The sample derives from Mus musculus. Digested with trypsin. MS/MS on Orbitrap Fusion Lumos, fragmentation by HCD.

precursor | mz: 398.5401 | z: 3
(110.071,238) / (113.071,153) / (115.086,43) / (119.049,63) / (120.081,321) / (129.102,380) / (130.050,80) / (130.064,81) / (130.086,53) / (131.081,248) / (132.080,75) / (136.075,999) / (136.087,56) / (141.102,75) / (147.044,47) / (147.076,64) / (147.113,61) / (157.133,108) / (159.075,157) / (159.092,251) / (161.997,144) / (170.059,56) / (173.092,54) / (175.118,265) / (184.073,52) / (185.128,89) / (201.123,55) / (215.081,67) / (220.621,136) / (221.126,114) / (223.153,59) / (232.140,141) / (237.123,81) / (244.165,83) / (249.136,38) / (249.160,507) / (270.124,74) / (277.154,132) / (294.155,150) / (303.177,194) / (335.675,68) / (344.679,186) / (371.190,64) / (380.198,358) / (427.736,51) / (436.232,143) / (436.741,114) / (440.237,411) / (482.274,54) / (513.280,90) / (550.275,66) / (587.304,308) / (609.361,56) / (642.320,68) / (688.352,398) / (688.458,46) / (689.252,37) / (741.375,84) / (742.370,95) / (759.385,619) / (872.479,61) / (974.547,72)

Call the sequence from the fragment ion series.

The precursor is at m/z 398.5401, its charge is 3+, and its neutral mass is 1192.598 Da.

In the y series, reading runs from the C-terminus and begins at water plus a proton (19.018):
y1 175.118: +156.100 = R
y2 303.177: +128.059 = Q
y3 440.237: +137.060 = H
y4 587.304: +147.067 = F
y5 688.352: +101.048 = T
y6 759.385: +71.033 = A
y7 872.479: +113.094 = L/I
Taking the last y ion from MH+ leaves 321.13 = an unread stretch

From these steps alone: <321.13>LATFHQR. Leu and Ile weigh the same, so both are written L.

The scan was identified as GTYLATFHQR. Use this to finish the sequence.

321.13 Da is GTY, whose residues add up to 321.132.
The peptide's calculated mass is 1192.599 Da.

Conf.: very high
Peak labels: 110.07 Imm-H, 120.08 Imm-F, 131.08 a(2), 136.08 Imm-Y, 157.13 int LA-CO, 159.08 b(2), 173.09 int AT, 175.12 y(1), 185.13 int LA, 220.62 y(3)^2, 249.16 int YL-CO, 277.15 int YL, 294.16 y(4)^2, 303.18 y(2), 335.68 y(5)-H2O^2, 344.68 y(5)^2, 371.19 y(6)-H2O^2, 380.20 y(6)^2, 427.74 y(7)-H2O^2, 436.74 y(7)^2, 440.24 y(3), 587.30 y(4), 688.35 y(5), 741.38 y(6)-H2O, 759.39 y(6), 872.48 y(7)